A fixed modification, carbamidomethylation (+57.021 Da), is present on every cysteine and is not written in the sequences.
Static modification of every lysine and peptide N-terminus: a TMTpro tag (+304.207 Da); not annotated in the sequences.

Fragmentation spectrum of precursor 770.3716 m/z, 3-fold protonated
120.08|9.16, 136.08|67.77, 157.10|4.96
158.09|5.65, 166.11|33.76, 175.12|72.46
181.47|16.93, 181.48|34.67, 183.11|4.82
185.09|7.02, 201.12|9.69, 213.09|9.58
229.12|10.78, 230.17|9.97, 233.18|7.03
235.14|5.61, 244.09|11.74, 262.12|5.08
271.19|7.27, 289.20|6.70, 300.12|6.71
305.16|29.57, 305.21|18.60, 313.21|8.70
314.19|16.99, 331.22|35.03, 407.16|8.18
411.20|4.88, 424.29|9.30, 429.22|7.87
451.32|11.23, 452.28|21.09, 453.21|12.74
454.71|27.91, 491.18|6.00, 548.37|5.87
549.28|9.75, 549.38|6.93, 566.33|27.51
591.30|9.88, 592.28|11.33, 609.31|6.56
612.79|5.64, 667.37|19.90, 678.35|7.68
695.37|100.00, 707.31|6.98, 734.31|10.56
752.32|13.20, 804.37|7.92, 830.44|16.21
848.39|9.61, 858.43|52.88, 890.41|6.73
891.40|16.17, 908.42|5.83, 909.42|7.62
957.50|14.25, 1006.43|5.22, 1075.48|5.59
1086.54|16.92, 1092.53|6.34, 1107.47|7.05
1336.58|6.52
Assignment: FNEYVEVTDSPDYDRR
Probability correct: 0.99
Modified residues: only the fixed ones
Elemental formula: C95[13C]7H150N24[15N]2O35
Calculated mass: 2308.0932 Da
Precursor mass error: -0.1 ppm
Intensity explained: 79%
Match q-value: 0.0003
Matched peaks:
120.08|9.16 = imm(F), 136.08|67.77 = imm(Y), 157.10|4.96 = int. SP-CO
158.09|5.65 = y(1)-NH3, 166.11|33.76 = y(2)++, 175.12|72.46 = y(1)
181.47|16.93 = ?, 181.48|34.67 = ?, 183.11|4.82 = int. VT-H2O
185.09|7.02 = int. SP, 201.12|9.69 = int. VT, 213.09|9.58 = int. PD
229.12|10.78 = int. VE, 230.17|9.97 = ?, 233.18|7.03 = ?
235.14|5.61 = ?, 244.09|11.74 = int. NE, 262.12|5.08 = ?
271.19|7.27 = ?, 289.20|6.70 = ?, 300.12|6.71 = int. DSP
305.16|29.57 = y(4)++, 305.21|18.60 = whole tag, 313.21|8.70 = y(2)-H2O
314.19|16.99 = y(2)-NH3, 331.22|35.03 = y(2), 407.16|8.18 = int. NEY
411.20|4.88 = y(6)++, 424.29|9.30 = a(1), 429.22|7.87 = y(3)-NH3
451.32|11.23 = ?, 452.28|21.09 = b(1), 453.21|12.74 = ?
454.71|27.91 = y(7)++, 491.18|6.00 = int. PDYD, 548.37|5.87 = ?
549.28|9.75 = ?, 549.38|6.93 = ?, 566.33|27.51 = b(2)
591.30|9.88 = y(4)-H2O, 592.28|11.33 = y(4)-NH3, 609.31|6.56 = y(4)
612.79|5.64 = ?, 667.37|19.90 = a(3), 678.35|7.68 = ?
695.37|100.00 = b(3), 707.31|6.98 = y(5)-NH3, 734.31|10.56 = ?
752.32|13.20 = ?, 804.37|7.92 = y(6)-NH3, 830.44|16.21 = a(4)
848.39|9.61 = ?, 858.43|52.88 = b(4), 890.41|6.73 = y(7)-H2O
891.40|16.17 = y(7)-NH3, 908.42|5.83 = y(7), 909.42|7.62 = ?
957.50|14.25 = b(5), 1006.43|5.22 = y(8)-NH3, 1075.48|5.59 = ?
1086.54|16.92 = b(6), 1092.53|6.34 = ?, 1107.47|7.05 = y(9)-NH3
1336.58|6.52 = ?

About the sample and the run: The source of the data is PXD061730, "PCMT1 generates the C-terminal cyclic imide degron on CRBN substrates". The study's record names Homo sapiens and Mus musculus. The peptides come from proteins digested with trypsin. Note that the data were acquired on Orbitrap Eclipse with HCD fragmentation.